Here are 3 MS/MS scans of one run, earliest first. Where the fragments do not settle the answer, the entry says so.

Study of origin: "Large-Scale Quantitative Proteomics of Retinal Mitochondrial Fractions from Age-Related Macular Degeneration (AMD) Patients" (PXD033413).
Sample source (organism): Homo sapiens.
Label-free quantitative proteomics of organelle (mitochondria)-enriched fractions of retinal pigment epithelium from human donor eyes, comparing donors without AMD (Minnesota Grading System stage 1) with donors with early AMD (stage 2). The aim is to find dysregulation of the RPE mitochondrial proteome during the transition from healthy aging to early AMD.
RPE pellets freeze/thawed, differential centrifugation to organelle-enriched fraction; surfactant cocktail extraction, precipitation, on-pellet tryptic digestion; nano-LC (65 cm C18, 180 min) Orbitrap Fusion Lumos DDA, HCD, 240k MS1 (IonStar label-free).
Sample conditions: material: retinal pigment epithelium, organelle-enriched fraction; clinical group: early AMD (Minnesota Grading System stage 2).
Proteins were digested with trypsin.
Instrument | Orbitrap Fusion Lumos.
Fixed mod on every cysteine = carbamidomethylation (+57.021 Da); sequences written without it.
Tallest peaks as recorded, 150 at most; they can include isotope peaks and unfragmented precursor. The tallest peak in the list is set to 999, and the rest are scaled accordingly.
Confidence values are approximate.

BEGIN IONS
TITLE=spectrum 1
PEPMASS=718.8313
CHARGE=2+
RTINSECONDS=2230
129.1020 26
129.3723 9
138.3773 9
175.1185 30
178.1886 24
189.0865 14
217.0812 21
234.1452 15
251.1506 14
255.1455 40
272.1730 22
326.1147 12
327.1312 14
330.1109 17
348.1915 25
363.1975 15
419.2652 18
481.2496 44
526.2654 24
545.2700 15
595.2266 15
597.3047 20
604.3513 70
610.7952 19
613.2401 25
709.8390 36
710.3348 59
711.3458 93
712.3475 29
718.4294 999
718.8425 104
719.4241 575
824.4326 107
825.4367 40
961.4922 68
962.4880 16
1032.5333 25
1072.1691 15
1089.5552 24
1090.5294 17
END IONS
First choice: ESMGAHLNAYSTR - firm, 99%
Peak identities:
824.4326	y(7)
718.8425	parent++
711.3458	y(6)
961.4922	y(8)
710.3348	parent-NH3++
481.2496	y(8)++
825.4367	y(7) M+1
709.8390	parent-H2O++
175.1185	y(1)
712.3475	y(6) M+1
1032.5333	y(9)
613.2401	b(6)
526.2654	y(4)
1089.5552	y(10)
217.0812	b(2)
597.3047	y(5)
610.7952	y(11)++
330.1109	b(3)-H2O
962.4880	y(8) M+1
363.1975	y(3)
595.2266	b(6)-H2O
545.2700	y(10)++
189.0865	a(2)
251.1506	int(HL)

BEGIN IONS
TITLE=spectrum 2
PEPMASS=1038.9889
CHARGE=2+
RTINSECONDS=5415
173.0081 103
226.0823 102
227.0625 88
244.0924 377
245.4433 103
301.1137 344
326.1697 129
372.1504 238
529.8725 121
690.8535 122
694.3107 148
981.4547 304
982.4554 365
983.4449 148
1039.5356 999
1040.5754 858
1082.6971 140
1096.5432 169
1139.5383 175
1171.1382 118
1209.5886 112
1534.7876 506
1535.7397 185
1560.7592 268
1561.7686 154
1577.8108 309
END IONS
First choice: NEGAEPDLIRSSLMSEEAK as its M+1 isotope - fair, 65%
Peak identities:
244.0924	b(2)
982.4554	y(9) M+1
301.1137	b(3)
981.4547	y(9)
372.1504	b(4)
694.3107	y(6)
326.1697	int(PDL)
226.0823	b(2)-H2O

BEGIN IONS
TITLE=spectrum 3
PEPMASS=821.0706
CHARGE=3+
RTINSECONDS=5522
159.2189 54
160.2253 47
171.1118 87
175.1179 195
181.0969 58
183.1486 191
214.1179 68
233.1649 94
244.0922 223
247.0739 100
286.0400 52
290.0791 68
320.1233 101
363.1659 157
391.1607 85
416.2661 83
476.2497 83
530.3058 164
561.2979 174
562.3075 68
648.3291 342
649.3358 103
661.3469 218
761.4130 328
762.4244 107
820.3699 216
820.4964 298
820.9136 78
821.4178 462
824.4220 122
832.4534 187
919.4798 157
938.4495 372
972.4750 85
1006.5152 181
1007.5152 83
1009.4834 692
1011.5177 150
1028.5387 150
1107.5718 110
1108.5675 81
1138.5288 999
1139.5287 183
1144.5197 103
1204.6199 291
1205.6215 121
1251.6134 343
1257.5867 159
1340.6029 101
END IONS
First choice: MDPIYHTRELPTSSAISSALDR as its M+1 isotope - good, 90%
Peak identities:
648.3291	y(6)
761.4130	y(7)
1204.6199	y(12)
175.1179	y(1)
832.4534	y(8)
1006.5152	y(10)
561.2979	y(5)
919.4798	y(9)
1205.6215	y(12) M+1
1107.5718	y(11)
649.3358	y(6) M+1
247.0739	b(2)
1007.5152	y(10) M+1
1108.5675	y(11) M+1